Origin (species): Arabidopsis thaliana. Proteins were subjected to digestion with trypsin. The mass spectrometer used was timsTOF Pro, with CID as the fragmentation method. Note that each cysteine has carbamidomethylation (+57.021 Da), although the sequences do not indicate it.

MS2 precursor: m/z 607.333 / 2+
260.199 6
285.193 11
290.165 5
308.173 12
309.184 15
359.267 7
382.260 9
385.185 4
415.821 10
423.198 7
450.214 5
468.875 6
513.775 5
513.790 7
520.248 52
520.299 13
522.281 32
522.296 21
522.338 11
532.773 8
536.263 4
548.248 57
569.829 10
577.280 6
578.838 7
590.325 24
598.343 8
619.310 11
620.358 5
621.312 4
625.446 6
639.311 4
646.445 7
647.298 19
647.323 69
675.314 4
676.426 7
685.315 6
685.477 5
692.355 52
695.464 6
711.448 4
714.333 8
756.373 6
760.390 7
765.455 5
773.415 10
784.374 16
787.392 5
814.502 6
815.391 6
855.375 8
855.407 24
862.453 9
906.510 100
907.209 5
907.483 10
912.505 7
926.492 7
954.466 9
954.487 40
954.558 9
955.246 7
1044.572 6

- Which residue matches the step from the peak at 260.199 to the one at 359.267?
  The gap is 99.068, which matches valine (V), residue mass 99.068.

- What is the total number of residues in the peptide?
  A total of 11 residues.

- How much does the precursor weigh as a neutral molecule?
  The value is 1212.651 Da, the product of (m/z − 1.00728) and 2.

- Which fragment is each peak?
  260.199 y2 | 290.165 b3-H2O | 308.173 b3 | 359.267 y3 | 513.775 y9-NH3++ | 520.248 b5 | 522.281 y9++ | 522.338 y4 | 569.829 y10-H2O++ | 621.312 b6 | 855.407 b8 | 906.510 y8 | 954.466 b9

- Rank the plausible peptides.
  GLHPDTAYVIK
Estimated probability: 0.99

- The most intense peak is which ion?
  At m/z 906.510: y8, corresponding to the last 8 residues (PDTAYVIK), charge 1+.

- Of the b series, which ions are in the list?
  b3, b5, b6, b8 and b9.